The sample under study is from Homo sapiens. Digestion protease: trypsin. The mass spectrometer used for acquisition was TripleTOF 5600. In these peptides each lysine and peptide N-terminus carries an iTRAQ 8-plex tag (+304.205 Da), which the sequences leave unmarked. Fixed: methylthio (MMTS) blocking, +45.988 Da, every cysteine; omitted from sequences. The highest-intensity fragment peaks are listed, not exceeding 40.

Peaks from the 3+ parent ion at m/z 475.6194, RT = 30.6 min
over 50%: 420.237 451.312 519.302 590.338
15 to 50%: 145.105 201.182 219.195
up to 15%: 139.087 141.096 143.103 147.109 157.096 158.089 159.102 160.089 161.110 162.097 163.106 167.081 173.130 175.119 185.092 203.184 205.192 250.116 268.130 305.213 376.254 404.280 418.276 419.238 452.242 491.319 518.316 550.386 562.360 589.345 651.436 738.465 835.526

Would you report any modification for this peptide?
None to report.

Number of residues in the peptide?
Length: 8 residues.

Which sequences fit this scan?
1. DVAPSTVK | 90%

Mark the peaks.
451.312 (y(1)) | 550.386 (y(2)) | 651.436 (y(3)) | 738.465 (y(4)) | 835.526 (y(5)) | 420.237 (b(1)) | 519.302 (b(2)) | 590.338 (b(3)) | 491.319 (a(2)) | 562.360 (a(3)) | 157.096 (int PS-CO) | 167.081 (int PS-H2O) | 185.092 (int PS) | 305.213 (tag ion)

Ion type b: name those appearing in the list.
b1, b2 and b3.

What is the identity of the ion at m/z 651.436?
m/z 651.436 is identified as y(3), representing the last 3 residues (TVK), charge 1+.

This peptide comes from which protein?
Microtubule-associated protein 4 (MAP4, P27816), residues 491 to 498.

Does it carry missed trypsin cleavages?
Count: 0.